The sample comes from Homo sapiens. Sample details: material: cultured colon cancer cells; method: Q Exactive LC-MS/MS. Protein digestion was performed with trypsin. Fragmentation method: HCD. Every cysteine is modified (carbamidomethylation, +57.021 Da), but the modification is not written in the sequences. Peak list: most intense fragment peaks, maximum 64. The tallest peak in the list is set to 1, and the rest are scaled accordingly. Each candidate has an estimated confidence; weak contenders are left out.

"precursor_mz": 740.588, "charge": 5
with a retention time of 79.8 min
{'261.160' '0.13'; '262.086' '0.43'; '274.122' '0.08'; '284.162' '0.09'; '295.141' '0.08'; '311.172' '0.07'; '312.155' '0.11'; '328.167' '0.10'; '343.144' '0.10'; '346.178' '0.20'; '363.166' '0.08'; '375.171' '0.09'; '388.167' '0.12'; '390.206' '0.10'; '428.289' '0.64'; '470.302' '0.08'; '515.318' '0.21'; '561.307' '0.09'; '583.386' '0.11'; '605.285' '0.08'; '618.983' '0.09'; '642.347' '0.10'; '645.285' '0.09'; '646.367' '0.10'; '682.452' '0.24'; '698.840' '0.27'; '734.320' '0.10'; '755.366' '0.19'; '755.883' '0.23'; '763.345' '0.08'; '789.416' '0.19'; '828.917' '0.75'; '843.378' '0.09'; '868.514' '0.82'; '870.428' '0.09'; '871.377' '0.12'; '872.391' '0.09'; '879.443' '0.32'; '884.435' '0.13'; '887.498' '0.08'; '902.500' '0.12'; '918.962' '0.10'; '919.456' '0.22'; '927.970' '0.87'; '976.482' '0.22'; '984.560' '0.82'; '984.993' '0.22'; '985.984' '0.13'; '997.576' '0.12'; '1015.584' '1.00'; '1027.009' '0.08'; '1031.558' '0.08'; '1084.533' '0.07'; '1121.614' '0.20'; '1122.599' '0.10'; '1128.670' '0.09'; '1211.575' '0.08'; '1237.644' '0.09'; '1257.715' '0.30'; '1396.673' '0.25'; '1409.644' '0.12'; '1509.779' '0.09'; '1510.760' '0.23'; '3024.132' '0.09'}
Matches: {"LLDKLVGEFLEVTCINPTFICDHPQIMSPLAK": 0.99}
Molecular formula: C167H268N40O48S3; Calculated mass: 3697.8922 Da; Share of listed intensity explained: 76%; Bonds covered: 19 of 31; Taxon: Homo sapiens
Peak labels:
  1015.584 b(9)
  927.970 y(16)²⁺
  868.514 b(8)
  984.560 y(9)
  828.917 y(14)²⁺
  428.289 y(4)
  262.086 int(TC)
  879.443 y(15)²⁺
  1257.715 b(11)
  698.840 y(12)²⁺
  1396.673 y(12)
  682.452 b(6)
  976.482 y(17)-NH3²⁺
  984.993 y(17)²⁺
  919.456 y(16)-NH3²⁺
  515.318 y(5)
  346.178 int(PTF)
  1121.614 y(10)
  261.160 int(FL)
  388.167 int(CIN)
  997.576 b(9)-H2O
  583.386 b(5)
  328.167 int(PTF-H2O)
  734.320 int(PTFICD)
  646.367 y(6)
  390.206 int(EFL)
  918.962 y(16)-H2O²⁺
  870.428 y(15)-H2O²⁺
  375.171 int(TCI)
  1128.670 b(10)
  618.983 y(16)³⁺
  561.307 y(10)²⁺
  1509.779 y(13)
  470.302 b(4)
  887.498 y(8)
  274.122 int(CI)